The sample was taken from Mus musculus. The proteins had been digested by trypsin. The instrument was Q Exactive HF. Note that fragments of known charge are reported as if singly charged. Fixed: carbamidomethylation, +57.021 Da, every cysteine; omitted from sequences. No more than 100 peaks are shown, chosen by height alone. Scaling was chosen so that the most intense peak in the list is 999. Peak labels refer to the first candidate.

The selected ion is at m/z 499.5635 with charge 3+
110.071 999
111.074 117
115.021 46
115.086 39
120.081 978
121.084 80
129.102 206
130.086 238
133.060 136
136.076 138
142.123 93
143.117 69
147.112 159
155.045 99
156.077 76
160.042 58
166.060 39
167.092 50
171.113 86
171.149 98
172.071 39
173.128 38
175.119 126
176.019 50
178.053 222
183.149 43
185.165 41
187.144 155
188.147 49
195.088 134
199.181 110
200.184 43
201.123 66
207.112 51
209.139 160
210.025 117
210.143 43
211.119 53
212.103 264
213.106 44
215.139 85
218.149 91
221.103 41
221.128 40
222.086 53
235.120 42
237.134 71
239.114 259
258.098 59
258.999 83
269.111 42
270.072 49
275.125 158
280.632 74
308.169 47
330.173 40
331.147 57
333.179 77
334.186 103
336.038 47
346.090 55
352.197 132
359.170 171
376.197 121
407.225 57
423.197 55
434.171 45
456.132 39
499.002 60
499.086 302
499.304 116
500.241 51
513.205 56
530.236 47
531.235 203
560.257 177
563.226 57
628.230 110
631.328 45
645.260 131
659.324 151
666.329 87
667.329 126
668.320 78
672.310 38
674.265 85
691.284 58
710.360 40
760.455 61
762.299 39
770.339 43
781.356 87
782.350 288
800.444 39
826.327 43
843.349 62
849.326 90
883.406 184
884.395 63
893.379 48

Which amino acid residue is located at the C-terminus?
Lysine, K.

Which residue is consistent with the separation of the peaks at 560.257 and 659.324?
The separation is 99.067, consistent with valine (V) at residue mass 99.068.

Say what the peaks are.
147.112 (y1 +K), 218.149 (y2 +A), 333.179 (y3 +D), 167.092 (y3^2), 563.226 (y5 +DD), 691.284 (y6 +Q), 275.125 (b2 +HH), 560.257 (b5 +GLD), 280.632 (b5^2), 659.324 (b6 +V), 330.173 (b6^2), 129.102 (y1-H2O), 130.086 (y1-NH3), 201.123 (y2-NH3), 674.265 (y6-NH3), 631.328 (a6), 308.169 (int HGL), 346.090 (int DDD), 423.197 (int HGLD), 110.071 (H immonium), 120.081 (F immonium), 111.074 (H immonium+i), 121.084 (F immonium+i)

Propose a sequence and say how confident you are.
HHGLDVFQDDDAK
Probability: 99%
Other contenders: none found

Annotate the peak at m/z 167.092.
m/z 167.092 is y3^2: the last 3 residues (DAK), charge 2+.

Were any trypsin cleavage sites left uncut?
No, none.

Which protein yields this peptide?
Complement C4-B (C4b, P01029), residues 1146 to 1158.

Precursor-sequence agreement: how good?
The m/z should be 499.5637 in theory, so the error is -0.3 ppm.